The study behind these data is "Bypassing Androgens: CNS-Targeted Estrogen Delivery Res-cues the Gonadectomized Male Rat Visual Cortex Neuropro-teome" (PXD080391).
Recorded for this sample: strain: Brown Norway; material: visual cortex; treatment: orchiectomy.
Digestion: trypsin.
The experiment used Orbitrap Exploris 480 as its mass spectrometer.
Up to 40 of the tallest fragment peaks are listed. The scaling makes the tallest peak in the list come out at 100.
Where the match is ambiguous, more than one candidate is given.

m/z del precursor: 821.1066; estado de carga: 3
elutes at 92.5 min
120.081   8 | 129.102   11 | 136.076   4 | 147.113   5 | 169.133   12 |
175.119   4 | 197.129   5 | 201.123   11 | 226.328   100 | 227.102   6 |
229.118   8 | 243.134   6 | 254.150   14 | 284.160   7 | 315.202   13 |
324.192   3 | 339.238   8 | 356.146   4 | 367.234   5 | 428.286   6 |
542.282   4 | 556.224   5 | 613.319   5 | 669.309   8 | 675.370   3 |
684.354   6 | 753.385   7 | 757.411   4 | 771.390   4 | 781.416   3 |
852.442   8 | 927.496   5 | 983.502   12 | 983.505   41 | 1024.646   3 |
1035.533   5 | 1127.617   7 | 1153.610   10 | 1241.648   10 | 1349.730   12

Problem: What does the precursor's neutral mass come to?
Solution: From (m/z − 1.00728) × 3 we get 2460.298 Da.

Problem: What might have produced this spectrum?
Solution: EVLAEAASVLEPVGLPEEAELPAK [99%]

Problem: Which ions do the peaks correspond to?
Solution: 983.51 (y9), 254.15 (internal PVG), 315.20 (y3), 1349.73 (y13), 129.10 (y1-H2O), 201.12 (a2), 1153.61 (y11), 669.31 (internal PEEAEL), 852.44 (b9-H2O), 229.12 (b2), 753.39 (b8-H2O), 684.35 (b7), 428.29 (y4), 556.22 (internal PEEAE), 147.11 (y1), 613.32 (b6), 367.23 (internal PVGL), 757.41 (y7), 356.15 (internal PEE), 771.39 (b8), 542.28 (b5), 675.37 (y13(2+)), 324.19 (b3-H2O)

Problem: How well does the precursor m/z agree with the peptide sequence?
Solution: The calculated m/z is 821.1073, so the error is -0.8 ppm.

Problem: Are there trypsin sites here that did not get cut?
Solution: There are none.

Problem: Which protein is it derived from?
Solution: Outer kinetochore KNL1 complex subunit ZWINT (Zwint, Q8VIL3), residues 35 to 58.

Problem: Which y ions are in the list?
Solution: y1, y3, y4, y7, y9, y11 and y13.